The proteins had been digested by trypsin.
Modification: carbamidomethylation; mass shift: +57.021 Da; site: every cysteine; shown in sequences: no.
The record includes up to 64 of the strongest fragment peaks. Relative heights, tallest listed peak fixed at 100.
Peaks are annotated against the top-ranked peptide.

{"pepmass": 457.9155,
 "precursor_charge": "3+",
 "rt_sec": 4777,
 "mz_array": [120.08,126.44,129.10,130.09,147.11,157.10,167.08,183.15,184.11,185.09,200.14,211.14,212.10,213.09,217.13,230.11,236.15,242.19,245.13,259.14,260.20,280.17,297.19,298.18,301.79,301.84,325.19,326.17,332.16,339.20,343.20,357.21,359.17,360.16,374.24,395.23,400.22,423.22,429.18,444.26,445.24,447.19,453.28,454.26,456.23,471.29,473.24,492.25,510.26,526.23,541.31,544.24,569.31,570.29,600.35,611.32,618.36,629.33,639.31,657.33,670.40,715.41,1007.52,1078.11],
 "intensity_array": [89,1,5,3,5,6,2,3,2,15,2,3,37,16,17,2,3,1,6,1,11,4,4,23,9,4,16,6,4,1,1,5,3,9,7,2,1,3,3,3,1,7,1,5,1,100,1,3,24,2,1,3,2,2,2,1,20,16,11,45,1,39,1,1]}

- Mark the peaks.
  {"y1 +K": 147.11, "y2 +I": 260.20, "y3 +N": 374.24, "y4 +P": 471.29, "y4++": 236.15, "y5 +F": 618.36, "y6 +P": 715.41, "b2 +SP": 185.09, "b3 +L": 298.18, "b4 +P": 395.23, "b5 +D": 510.26, "b6 +F": 657.33, "y1-H2O": 129.10, "y1-NH3": 130.09, "y2-H2O": 242.19, "y3-NH3": 357.21, "y4-H2O": 453.28, "y4-NH3": 454.26, "b2-H2O": 167.08, "b3-H2O": 280.17, "b5-H2O": 492.25, "b6-H2O": 639.31, "a2": 157.10, "a6": 629.33, "internal PL-CO": 183.15, "internal PN-CO": 184.11, "internal PL": 211.14, "internal PN": 212.10, "internal PD": 213.09, "internal FP-CO": 217.13, "internal FP": 245.13, "internal PNI": 325.19, "internal LPD": 326.17, "internal FPN": 359.17, "internal PDF": 360.16, "internal PLPD": 423.22, "internal PFPN": 456.23, "internal LPDF": 473.24, "internal PFPNI": 569.31, "internal PLPDF": 570.29, "immonium F": 120.08}

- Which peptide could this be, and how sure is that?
  SPLPDFPFPNIK
Estimated confidence: 99%
Runners-up: n/a

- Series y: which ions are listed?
  y1, y2, y3, y4, y5 and y6.

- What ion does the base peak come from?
  m/z 471.29 is y4: the last 4 residues (PNIK), charge 1+.

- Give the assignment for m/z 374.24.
  The ion at m/z 374.24 is y3, corresponding to the last 3 residues (NIK), charge 1+.